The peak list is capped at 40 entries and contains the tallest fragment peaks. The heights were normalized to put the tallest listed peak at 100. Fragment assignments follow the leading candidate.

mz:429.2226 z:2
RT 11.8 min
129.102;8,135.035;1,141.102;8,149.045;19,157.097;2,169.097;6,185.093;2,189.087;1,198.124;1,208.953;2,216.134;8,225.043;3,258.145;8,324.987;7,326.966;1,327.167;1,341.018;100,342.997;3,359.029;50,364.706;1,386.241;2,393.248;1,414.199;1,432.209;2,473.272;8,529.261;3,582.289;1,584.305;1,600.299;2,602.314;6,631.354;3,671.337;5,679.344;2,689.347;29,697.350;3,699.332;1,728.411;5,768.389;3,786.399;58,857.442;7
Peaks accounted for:
m/z 141.102: a2
m/z 169.097: b2
m/z 258.145: y3
m/z 386.241: y4
m/z 432.209: internal SESK
m/z 473.272: y5
m/z 529.261: internal PSESK
m/z 582.289: b6-H2O
m/z 584.305: y6-H2O
m/z 600.299: b6
m/z 602.314: y6
m/z 671.337: y7-H2O
m/z 679.344: b7-H2O
m/z 689.347: y7
m/z 697.350: b7
m/z 768.389: b8
m/z 786.399: y8
m/z 857.442: parent
Candidate peptides:
#1 APSESKPAA | 0.99
Molecular formula: C36H60N10O14 | Mass error: +1.9 ppm | Organism: Homo sapiens

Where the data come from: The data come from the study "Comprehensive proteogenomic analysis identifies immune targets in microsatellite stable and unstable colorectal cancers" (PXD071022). Origin (species): Homo sapiens. HLA class I immunopeptidomics of primary colorectal tumours was combined with matched RNA-seq. The aim was to find tumour-associated and aberrantly expressed tumour-specific antigens, and to test whether microsatellite-stable tumours are antigen poor compared with microsatellite-unstable ones. Each tumour gave one immunoprecipitation, injected twice. Sample conditions: material: primary tumor tissue (large intestine); clinical group: mucinous adenocarcinoma; extract: HLA class I peptides (W6/32 immunoprecipitation). Sample preparation did not include digestion with a protease. Recorded on Orbitrap Ascend.